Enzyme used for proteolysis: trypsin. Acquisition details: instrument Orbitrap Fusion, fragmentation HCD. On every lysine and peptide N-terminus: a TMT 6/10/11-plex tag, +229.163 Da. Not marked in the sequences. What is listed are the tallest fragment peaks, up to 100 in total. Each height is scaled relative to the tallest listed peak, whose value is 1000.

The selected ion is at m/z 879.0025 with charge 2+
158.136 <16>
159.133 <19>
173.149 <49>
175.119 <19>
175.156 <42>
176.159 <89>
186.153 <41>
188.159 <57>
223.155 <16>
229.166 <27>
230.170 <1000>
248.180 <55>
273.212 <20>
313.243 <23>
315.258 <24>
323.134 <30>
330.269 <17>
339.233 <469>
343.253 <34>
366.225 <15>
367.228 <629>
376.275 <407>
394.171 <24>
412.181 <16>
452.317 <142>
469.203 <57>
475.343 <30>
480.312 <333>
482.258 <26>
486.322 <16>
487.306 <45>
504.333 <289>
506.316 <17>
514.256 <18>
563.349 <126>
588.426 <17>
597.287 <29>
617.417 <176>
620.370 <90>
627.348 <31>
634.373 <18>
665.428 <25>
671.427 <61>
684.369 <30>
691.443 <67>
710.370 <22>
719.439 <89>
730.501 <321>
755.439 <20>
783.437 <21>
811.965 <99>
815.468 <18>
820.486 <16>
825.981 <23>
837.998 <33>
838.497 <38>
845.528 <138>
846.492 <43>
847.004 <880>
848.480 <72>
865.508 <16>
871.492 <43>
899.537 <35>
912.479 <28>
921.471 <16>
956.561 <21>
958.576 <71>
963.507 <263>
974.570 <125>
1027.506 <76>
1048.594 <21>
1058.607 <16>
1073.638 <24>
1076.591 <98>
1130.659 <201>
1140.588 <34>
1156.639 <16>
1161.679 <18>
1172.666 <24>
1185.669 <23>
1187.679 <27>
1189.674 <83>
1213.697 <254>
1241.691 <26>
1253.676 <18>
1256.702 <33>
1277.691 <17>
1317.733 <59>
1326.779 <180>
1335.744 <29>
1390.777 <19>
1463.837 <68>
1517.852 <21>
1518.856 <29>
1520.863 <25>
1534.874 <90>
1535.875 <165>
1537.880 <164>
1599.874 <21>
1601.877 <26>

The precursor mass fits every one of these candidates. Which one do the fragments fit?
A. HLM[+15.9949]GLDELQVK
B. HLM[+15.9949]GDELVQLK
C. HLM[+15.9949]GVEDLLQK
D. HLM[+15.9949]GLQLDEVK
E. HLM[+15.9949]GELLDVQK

HLM[+15.9949]GVEDLLQK (C).

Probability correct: 99%
Fragment assignments:
230.170 → tag ion
339.233 → a1
367.228 → b1
376.275 → y1
452.317 → a2
480.312 → b2
486.322 → y2-18
487.306 → y2-17
504.333 → y2
514.256 → b7^2
563.349 → b3-64
617.417 → y3
620.370 → b4-64
627.348 → b3
684.369 → b4
719.439 → b5-64
730.501 → y4
755.439 → a5
783.437 → b5
845.528 → y5
847.004 → precursor-64^2
848.480 → b6-64
912.479 → b6
956.561 → y6-18
963.507 → b7-64
974.570 → y6
1027.506 → b7
1073.638 → y7
1076.591 → b8-64
1130.659 → y8
1140.588 → b8
1189.674 → b9-64
1213.697 → y9-64
1253.676 → b9
1277.691 → y9
1317.733 → b10-64
1326.779 → y10-64
1390.777 → y10